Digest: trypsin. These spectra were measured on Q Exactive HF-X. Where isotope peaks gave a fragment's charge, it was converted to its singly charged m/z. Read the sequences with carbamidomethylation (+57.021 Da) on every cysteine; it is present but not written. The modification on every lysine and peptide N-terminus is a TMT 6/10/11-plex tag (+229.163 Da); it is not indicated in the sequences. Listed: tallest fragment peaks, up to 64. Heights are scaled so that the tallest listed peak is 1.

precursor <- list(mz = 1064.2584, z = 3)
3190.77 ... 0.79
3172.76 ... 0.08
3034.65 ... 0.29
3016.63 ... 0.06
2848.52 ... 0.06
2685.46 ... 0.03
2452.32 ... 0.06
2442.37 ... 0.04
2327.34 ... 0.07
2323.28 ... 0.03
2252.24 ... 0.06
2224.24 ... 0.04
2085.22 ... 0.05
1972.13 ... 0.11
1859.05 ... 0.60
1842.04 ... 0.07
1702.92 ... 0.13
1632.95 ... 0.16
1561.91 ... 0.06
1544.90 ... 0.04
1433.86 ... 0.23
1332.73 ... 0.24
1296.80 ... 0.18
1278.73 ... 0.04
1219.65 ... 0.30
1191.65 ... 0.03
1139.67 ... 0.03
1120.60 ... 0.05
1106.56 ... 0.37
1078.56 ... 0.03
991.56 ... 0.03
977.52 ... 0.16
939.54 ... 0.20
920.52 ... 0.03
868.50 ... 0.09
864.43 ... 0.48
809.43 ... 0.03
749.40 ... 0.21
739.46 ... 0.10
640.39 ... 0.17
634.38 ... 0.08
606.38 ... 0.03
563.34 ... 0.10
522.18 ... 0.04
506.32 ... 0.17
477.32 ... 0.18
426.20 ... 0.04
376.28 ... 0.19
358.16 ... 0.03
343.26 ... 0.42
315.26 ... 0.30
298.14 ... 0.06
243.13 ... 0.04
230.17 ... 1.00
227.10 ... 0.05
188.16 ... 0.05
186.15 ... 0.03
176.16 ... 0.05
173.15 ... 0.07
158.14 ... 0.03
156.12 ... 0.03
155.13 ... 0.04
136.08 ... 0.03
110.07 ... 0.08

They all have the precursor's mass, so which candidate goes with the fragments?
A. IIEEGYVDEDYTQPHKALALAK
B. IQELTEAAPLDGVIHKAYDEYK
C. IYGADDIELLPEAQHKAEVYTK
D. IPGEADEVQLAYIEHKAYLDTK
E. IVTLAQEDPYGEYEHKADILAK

C - IYGADDIELLPEAQHKAEVYTK.

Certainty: confident
Assignments: y1 376.28 | y2 477.32 | y3 640.39 | y4 739.46 | y5 868.50 | y6 939.54 | y7 1296.80 | y8 1433.86 | y9 1561.91 | y10 1632.95 | y12 1859.05 | y13 1972.13 | y14 2085.22 | y16 2327.34 | y17 2442.37 | y20 2685.46 | y21 2848.52 | b1 343.26 | b2 506.32 | b3 563.34 | b4 634.38 | b5 749.40 | b6 864.43 | b7 977.52 | b8 1106.56 | b9 1219.65 | b10 1332.73 | b16 2252.24 | b17 2323.28 | b18 2452.32 | y9-NH3 1544.90 | y12-NH3 1842.04 | a1 315.26 | a4 606.38 | a8 1078.56 | a9 1191.65 | a16 2224.24 | p 3190.77 | internal PE 227.10 | internal IE 243.13 | internal PEA 298.14 | internal DIE 358.16 | internal PEAQ 426.20 | internal PEAQHK 920.52 | imm H 110.07 | imm Y 136.08 | whole tag 230.17